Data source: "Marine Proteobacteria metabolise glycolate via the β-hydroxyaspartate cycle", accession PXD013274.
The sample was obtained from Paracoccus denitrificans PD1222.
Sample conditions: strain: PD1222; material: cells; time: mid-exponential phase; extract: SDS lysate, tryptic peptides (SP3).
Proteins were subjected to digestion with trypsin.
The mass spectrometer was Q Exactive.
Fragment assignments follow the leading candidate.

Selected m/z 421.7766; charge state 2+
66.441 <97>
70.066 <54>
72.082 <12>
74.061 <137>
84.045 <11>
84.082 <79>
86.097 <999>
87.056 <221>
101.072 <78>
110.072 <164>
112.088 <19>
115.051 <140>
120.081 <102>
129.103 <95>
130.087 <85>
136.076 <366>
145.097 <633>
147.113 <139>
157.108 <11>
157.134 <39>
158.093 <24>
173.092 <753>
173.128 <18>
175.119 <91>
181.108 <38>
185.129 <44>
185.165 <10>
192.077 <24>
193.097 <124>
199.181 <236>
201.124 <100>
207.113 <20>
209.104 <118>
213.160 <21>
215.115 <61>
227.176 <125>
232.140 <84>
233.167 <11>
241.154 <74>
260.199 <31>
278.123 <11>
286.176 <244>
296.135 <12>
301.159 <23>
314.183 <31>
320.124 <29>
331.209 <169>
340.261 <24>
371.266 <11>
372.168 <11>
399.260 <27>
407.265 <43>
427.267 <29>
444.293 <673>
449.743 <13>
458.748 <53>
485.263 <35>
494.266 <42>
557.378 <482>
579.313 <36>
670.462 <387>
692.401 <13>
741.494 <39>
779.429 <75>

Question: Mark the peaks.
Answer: imm(V) (72.082) | a1 (74.061) | imm(L/I) (86.097) | imm(R-NH3) (112.088) | a2 (145.097) | y1-H2O (157.108) | int(AL-CO) (157.134) | y1-NH3 (158.093) | b2 (173.092) | y1 (175.119) | int(AL) (185.129) | int(LV-CO) (185.165) | int(LI-CO) (199.181) | int(LV) (213.160) | y2-NH3 (215.115) | int(LI) (227.176) | y2 (232.140) | b3 (286.176) | y3-NH3 (314.183) | y3 (331.209) | int(LIL) (340.261) | a4 (371.266) | b4 (399.260) | y4-NH3 (427.267) | y4 (444.293) | y5 (557.378) | y6 (670.462) | y7 (741.494)

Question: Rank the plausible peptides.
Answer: TALILVGR
How sure: 99%
Another precursor seems to contribute: GGYAHSLGDFIK, 3+, precursor 422.22. Ions: b2 (115.051) | y1 (147.113) | y2 (260.199) | y3 (407.265) | y5 (579.313) | y6 (692.401) | y7 (779.429)